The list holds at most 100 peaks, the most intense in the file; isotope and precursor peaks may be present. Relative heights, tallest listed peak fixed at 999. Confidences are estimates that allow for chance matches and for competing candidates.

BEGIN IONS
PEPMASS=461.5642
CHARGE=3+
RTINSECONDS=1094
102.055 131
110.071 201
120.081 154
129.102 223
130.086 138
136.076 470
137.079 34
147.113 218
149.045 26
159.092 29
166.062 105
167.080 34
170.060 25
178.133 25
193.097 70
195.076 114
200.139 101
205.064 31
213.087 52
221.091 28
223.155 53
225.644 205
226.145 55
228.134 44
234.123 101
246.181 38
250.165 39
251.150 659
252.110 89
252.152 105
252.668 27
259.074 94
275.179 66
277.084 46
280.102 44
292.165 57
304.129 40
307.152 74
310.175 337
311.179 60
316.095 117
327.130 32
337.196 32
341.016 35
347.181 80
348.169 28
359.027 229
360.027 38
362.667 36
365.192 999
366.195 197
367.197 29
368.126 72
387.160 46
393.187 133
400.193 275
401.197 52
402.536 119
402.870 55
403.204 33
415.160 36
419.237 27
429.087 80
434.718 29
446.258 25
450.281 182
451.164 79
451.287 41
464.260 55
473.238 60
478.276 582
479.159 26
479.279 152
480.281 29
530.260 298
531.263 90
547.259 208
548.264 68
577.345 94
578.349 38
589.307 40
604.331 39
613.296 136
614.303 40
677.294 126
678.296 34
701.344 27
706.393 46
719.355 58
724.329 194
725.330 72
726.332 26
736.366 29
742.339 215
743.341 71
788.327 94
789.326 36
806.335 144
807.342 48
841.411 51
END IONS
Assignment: IHNIVEM[+15.9949]GYYK (99%)
Formula: C63H95N15O18S
Matched intensity: 67%
Source protein: Larval serum protein 1 beta chain (Lsp1beta, P11996)
Protein positions: 403-413
Species: Drosophila melanogaster
Order not fixed by the main ion series: I1-H2
Labelled peaks: immonium E at 102.055; immonium H at 110.071; y1-18 at 129.102; y1-17 at 130.086; immonium Y at 136.076; immonium Y isotope at 137.079; y1 at 147.113; internal GY-28 at 193.097; internal NI-28 at 200.139; internal M[+15.9949]G at 205.064; internal GY at 221.091; a2 at 223.155; internal NI at 228.134; b2 at 251.150; internal HN at 252.110; b2 isotope at 252.152; internal EM[+15.9949]-18 at 259.074; internal EM[+15.9949] at 277.084; y2-18 at 292.165; y2 at 310.175; y2 isotope at 311.179; a3 at 337.196; b3-18 at 347.181; b3-17 at 348.169; b3 at 365.192; b3 isotope at 366.195; b3 2nd isotope at 367.197; internal M[+15.9949]GY at 368.126; a4 at 450.281; a4 isotope at 451.287; internal HNIV at 464.260; y3 at 473.238; b4 at 478.276; b4 isotope at 479.279; b4 2nd isotope at 480.281; y4 at 530.260; y4 isotope at 531.263; b5 at 577.345; b5 isotope at 578.349; y5-64 at 613.296; y5-64 isotope at 614.303; y5 at 677.294; y5 isotope at 678.296; b6 at 706.393; y6-64 at 742.339; y6-64 isotope at 743.341; y6-18 at 788.327; y6-18 isotope at 789.326; y6 at 806.335; y6 isotope at 807.342; y7-64 at 841.411
Likely interfering peptide: RQDFIDGTAEVK/3 at m/z 460.24, with y2 at 246.181; b3 at 400.193; y4 at 446.258; b4 at 547.259; y6 at 604.331; y7 at 719.355

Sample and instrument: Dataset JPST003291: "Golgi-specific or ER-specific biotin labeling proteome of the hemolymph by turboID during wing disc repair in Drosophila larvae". organism=Drosophila melanogaster. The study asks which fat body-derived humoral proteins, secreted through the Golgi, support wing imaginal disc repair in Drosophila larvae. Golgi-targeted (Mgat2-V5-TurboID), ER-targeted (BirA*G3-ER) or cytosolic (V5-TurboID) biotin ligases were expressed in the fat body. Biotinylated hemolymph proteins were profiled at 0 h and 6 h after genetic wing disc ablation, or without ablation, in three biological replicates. The peptides result from digestion with trypsin. Tandem mass spectra were obtained on Q Exactive by means of HCD fragmentation.